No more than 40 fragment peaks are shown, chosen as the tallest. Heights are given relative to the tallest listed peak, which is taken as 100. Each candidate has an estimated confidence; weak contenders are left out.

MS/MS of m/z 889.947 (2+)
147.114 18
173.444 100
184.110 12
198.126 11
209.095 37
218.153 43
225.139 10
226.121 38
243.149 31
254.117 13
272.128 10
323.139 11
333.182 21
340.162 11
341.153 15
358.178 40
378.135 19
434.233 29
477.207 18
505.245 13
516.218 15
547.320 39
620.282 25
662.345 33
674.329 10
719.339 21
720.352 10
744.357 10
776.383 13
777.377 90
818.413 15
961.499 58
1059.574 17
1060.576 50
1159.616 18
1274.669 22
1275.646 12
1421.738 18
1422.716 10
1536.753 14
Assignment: NKDFDVVAIN[+0.9840]DLTDAK, 98%
Modified residues: deamidation on N10; Share of listed intensity explained: 71%; Cleavages seen: 13 of 15; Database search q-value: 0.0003; Protein's organism: Fusobacterium nucleatum; Neutral mass: 1777.879 Da; Order taken from the database: N1-K2, A8-I9
Peak labels: y_7 = 777.377; y_9 = 961.499; y_10 = 1060.576; y_2 = 218.153; b_3 = 358.178; y_5 = 547.320; b_2-NH3 = 226.121; y_6 = 662.345; b_2 = 243.149; y_4 = 434.233; b_5 = 620.282; y_12 = 1274.669; y_3 = 333.182; b_6 = 719.339; int DFD = 378.135; y_1 = 147.114; int DFDV = 477.207; y_11 = 1159.616; y_13 = 1421.738; b_7 = 818.413; b_3-NH3 = 341.153; y_14 = 1536.753; b_4 = 505.245; b_3-H2O = 340.162; b_2-H2O = 225.139

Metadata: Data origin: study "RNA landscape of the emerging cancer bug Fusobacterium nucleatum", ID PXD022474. The sample was sourced from Fusobacterium nucleatum subsp. nucleatum ATCC 23726. Sample conditions: strain: ATCC 23726. The peptides come from proteins digested with trypsin. Which instrument and fragmentation? Orbitrap Fusion and HCD.